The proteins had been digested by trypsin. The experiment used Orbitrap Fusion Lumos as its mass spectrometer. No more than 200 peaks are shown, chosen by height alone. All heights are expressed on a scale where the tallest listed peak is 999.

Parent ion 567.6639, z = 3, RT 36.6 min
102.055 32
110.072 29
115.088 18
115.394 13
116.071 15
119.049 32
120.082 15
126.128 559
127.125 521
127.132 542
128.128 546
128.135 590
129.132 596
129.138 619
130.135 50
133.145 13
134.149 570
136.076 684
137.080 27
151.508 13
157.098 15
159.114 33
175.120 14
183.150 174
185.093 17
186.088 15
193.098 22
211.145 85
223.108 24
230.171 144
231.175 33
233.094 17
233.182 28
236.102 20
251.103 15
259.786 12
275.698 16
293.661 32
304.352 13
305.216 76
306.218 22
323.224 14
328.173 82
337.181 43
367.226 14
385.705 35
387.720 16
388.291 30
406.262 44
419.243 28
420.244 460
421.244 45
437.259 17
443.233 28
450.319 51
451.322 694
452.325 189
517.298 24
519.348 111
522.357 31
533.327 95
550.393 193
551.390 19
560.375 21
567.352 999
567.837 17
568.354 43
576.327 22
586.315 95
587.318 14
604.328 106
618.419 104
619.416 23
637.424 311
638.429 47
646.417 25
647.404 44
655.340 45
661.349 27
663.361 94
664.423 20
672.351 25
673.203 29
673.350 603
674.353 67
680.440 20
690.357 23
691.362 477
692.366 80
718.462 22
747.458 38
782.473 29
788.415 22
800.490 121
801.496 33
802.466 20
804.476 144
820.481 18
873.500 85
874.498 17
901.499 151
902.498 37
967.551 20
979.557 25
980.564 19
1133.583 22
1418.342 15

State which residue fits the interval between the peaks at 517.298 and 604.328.
A residue mass of 87.032, that of serine (S), matches the observed gap of 87.030.

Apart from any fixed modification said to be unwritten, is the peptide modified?
Yes, this peptide carries a TMTpro tag on the N-terminus and a TMTpro tag on K10.

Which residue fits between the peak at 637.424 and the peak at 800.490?
Peak-to-peak difference 163.066; matches tyrosine (Y), residue mass 163.063.

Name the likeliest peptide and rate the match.
[+304.2071]-DPSSPLYSVK[+304.2071]
Certainty: confident

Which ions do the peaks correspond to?
reporter ion (126.128), reporter ion (127.125), reporter ion (127.132), reporter ion (128.128), reporter ion (128.135), reporter ion (129.132), reporter ion (129.138), reporter ion (130.135), reporter ion (133.145), reporter ion (134.149), immonium Y (136.076), immonium Y iso1 (137.080), PS-CO internal (157.098), PL-CO internal (183.150), PS internal (185.093), PL internal (211.145), YS-CO internal (223.108), YS-H2O internal (233.094), YS internal (251.103), y2(2+) (275.698), intact tag (305.216), intact tag iso1 (306.218), b1 (420.244), b1 iso1 (421.244), y1 (451.322), y1 iso1 (452.325), b2 (517.298), y2 (550.393), b3-H2O (586.315), b3-H2O iso1 (587.318), b3 (604.328), y3-H2O (619.416), y3 (637.424), y3 iso1 (638.429), b4-H2O (673.350), b4-H2O iso1 (674.353), b4 (691.362), b4 iso1 (692.366), y4-H2O (782.473), b5 (788.415), y4 (800.490), y4 iso1 (801.496), a6 (873.500), a6 iso1 (874.498), b6 (901.499), b6 iso1 (902.498), b8-H2O (1133.583)

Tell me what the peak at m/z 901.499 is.
The annotation at m/z 901.499 is b6, which stands for the first 6 residues (DPSSPL), charge 1+.

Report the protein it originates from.
ATP-dependent RNA helicase DDX19A (Ddx19a, Q61655), residues 82 to 91; it is shared, with other genes numbering 2.

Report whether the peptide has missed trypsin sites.
Zero missed sites.